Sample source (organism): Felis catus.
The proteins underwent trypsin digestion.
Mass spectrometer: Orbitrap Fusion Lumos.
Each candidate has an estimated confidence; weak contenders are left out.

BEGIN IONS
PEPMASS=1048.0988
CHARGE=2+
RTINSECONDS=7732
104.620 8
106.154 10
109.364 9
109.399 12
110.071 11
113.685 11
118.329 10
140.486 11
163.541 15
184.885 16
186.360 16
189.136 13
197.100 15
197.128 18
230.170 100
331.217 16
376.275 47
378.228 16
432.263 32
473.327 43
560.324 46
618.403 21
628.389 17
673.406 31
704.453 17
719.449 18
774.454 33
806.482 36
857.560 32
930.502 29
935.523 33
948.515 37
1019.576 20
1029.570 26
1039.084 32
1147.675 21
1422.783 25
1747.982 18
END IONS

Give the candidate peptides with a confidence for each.
[TMT6plex]-TTQLTSSVLESTLEK[TMT6plex], 99%

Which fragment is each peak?
230.170: intact tag
331.217: b1
376.275: y1
432.263: b2
560.324: b3
618.403: y3
673.406: b4
719.449: y4
774.454: b5
806.482: y5
930.502: b7-H2O
935.523: y6
948.515: b7
1029.570: b8-H2O
1039.084: p-H2O 2+
1147.675: y8
1422.783: y11

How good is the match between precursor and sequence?
From the calculated m/z, 1048.0986, an error of +0.2 ppm follows.

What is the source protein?
PROP1-like PPR domain-containing protein (LRPPRC, A0ABI7XU63), residues 666 to 680.